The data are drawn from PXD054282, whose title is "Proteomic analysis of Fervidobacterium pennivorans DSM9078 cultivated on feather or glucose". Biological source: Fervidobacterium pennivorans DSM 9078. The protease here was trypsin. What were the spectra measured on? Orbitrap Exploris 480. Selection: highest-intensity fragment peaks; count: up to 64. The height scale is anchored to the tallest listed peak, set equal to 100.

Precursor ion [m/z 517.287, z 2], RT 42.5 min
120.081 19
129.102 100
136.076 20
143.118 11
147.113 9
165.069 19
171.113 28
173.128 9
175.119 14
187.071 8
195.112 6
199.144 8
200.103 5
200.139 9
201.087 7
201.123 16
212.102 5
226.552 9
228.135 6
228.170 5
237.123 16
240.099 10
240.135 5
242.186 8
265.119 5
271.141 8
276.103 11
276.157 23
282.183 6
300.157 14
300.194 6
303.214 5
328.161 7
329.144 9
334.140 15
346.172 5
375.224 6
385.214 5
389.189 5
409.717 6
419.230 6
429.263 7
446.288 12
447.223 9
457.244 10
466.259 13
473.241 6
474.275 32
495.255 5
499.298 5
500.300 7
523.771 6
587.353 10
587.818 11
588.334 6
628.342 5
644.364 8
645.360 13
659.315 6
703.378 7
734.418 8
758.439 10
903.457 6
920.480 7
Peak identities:
y3	346.17
y4	474.28
y5	587.35
y6	734.42
y8	920.48
b2	171.11
b3	300.16
b4	447.22
y2-H2O	200.10
y2-NH3	201.09
y3-H2O	328.16
y3-NH3	329.14
y4-NH3	457.24
y8-NH3	903.46
a2	143.12
a4	419.23
int GEF	334.14
imm. F	120.08
Shortlist:
#1 LGEFIKQQA (prob. 99%)
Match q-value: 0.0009
Species: Fervidobacterium pennivorans